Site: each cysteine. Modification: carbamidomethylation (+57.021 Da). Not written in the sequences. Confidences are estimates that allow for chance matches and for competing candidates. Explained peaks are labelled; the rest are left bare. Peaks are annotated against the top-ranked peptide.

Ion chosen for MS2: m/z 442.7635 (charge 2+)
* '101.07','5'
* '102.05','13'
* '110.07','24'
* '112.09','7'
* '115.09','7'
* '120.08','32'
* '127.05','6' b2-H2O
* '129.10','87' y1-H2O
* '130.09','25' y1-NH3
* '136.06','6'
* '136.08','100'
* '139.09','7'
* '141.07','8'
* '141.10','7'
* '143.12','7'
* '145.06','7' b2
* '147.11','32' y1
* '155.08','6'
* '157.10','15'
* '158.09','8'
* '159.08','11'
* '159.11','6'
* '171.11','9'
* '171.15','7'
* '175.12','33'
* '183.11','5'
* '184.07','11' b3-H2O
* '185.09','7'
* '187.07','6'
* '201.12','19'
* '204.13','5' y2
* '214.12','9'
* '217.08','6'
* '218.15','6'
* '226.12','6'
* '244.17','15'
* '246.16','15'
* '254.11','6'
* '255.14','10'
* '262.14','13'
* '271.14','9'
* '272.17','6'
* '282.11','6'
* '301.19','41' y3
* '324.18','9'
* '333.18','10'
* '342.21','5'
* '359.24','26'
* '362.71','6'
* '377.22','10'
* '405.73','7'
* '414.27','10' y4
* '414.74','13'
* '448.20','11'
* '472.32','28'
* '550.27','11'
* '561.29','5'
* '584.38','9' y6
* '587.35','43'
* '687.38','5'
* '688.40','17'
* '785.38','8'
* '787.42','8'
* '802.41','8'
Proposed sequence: GSGVAVLPGK, probability 0.99
Elemental formula: C39H69N11O12
Precursor error: -0.3 ppm
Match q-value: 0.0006
Protein's organism: Cupriavidus metallidurans
Residues whose order the peaks leave open: G1-S2, G3-V4, A5-V6

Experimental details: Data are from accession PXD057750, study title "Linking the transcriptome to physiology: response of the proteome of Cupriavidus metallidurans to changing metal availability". The sample under study is from Cupriavidus metallidurans CH34. Sample details: medium: Tris-buffered mineral salt medium with sodium gluconate. Digested with trypsin. Which instrument and fragmentation? Orbitrap Exploris 480 and HCD.